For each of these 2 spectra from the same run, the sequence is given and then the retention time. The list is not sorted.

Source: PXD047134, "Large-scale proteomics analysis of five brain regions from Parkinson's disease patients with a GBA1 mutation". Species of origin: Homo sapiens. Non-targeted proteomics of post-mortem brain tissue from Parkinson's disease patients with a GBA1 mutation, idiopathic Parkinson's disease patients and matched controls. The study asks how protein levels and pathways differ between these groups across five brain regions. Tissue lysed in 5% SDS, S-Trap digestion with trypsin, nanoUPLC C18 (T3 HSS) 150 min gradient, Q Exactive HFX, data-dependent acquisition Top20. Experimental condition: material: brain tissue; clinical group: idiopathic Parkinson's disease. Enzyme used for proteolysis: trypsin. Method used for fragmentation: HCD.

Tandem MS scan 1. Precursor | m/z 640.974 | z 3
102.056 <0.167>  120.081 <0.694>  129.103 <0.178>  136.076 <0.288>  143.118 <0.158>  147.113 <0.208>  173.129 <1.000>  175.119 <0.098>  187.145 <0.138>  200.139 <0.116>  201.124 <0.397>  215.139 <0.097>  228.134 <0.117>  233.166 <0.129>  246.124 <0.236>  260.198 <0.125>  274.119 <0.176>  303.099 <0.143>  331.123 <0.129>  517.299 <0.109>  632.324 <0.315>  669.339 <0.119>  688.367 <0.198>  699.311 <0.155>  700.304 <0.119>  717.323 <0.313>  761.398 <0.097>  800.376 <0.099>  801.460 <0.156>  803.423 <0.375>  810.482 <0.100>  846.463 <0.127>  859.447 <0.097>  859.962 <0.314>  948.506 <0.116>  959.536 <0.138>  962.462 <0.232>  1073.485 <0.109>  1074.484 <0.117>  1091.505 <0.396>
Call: SWDTNLIECNLDQELK, 0.99
Fragment matches: 102.056 imm. E; 129.103 y1-H2O; 147.113 y1; 246.124 a2; 260.198 y2; 274.119 b2; 331.123 DTN internal; 517.299 y4; 632.324 y5; 699.311 b6-H2O; 717.323 b6; 859.447 y7; 962.462 y8; 1073.485 y9-H2O; 1074.484 y9-NH3; 1091.505 y9
Elution time: 156.2 minutes

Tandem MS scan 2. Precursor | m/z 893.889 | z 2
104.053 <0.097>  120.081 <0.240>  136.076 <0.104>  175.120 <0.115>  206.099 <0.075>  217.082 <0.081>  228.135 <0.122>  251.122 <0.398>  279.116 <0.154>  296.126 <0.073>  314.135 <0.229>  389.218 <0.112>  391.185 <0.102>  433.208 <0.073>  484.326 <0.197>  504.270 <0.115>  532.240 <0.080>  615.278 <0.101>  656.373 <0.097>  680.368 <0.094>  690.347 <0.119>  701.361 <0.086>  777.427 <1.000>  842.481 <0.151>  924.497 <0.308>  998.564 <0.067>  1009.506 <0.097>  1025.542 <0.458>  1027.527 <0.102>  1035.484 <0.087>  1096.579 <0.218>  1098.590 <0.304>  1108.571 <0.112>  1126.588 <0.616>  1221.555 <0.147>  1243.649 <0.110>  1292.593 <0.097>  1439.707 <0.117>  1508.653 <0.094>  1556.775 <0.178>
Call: MFSEADACELWIDEK, 0.99
Fragment matches: 104.053 imm. M; 120.081 imm. F; 251.122 a2; 279.116 b2; 391.185 y3; 504.270 y4; 690.347 y5; 1035.484 y8; 1221.555 y10; 1292.593 y11; 1508.653 y13
Elution time: 152.5 minutes